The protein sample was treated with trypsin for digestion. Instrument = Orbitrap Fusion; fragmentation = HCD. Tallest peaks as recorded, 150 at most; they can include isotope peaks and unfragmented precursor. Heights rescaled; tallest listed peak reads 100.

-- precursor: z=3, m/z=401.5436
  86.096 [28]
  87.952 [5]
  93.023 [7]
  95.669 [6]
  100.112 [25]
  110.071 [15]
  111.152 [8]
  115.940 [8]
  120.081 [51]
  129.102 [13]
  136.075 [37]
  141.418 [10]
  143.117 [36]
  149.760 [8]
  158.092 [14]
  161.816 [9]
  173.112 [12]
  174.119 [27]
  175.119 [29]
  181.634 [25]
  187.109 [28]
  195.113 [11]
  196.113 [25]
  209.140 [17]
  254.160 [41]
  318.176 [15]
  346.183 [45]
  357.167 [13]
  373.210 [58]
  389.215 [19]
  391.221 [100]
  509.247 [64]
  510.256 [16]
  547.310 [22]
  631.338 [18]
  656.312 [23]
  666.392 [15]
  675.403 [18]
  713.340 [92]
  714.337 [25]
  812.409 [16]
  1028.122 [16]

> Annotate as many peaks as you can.
175.119 y1 | 346.183 y3 | 509.247 y4 | 656.312 y5 | 713.340 y6 | 357.167 y6(2+) | 812.409 y7 | 254.160 b2 | 391.221 b3 | 196.113 b3(2+) | 547.310 b5 | 158.092 y1-NH3 | 373.210 b3-H2O | 187.109 b3-H2O(2+) | 110.071 immonium H | 120.081 immonium F | 136.075 immonium Y | 510.256 y4+i | 714.337 y6+i

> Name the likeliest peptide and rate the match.
RPHVGFYGNR (confident)

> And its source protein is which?
Peroxidase 69 (PER69, Q96511), residues 36 to 45 (other genes whose proteins hold it: 1).

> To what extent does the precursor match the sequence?
m/z calculated: 401.5441. Resulting error: -1.2 ppm.

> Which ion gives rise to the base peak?
That peak, m/z 391.221, is b3: the first 3 residues (RPH), charge 1+.

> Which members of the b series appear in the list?
b2, b3 and b5.